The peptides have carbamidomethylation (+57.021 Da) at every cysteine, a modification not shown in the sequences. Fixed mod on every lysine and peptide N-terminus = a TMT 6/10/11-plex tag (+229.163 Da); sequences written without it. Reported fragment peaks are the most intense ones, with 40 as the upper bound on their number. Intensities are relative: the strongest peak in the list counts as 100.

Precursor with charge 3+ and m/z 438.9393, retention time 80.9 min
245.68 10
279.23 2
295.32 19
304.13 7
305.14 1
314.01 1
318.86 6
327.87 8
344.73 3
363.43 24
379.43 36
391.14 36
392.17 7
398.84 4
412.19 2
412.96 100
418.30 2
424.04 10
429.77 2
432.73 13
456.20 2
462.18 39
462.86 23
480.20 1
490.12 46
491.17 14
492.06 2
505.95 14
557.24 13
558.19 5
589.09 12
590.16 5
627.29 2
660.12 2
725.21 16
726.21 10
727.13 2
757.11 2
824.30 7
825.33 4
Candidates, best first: {"LITPAVVSER with an M+1 precursor": "strong", "YPVHGRK": "very weak"}
The evidence is split between these peptides.
Chemical formula: C56[13C]4H105N14[15N]O17
Neutral mass: 1313.796 Da (M+1 peak)
Fragment ions for the first candidate:
245.68,y4^2+
295.32,y5^2+
304.13,y2
327.87,b4^2+
363.43,b5^2+
379.43,y7^2+
391.14,y3
392.17,y3 isotope
412.96,b6^2+
432.73,prec-18^3+
456.20,b2
462.18,b7^2+
490.12,y4
491.17,y4 isotope
505.95,b8^2+
557.24,b3
558.19,b3 isotope
589.09,y5
590.16,y5 isotope
725.21,b5
824.30,b6
825.33,b6 isotope

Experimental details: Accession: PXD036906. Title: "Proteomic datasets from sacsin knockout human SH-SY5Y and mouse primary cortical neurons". organism=Mus musculus. enzyme=trypsin. The fragments were produced by CID. Fragment tolerance: 0.5 m/z.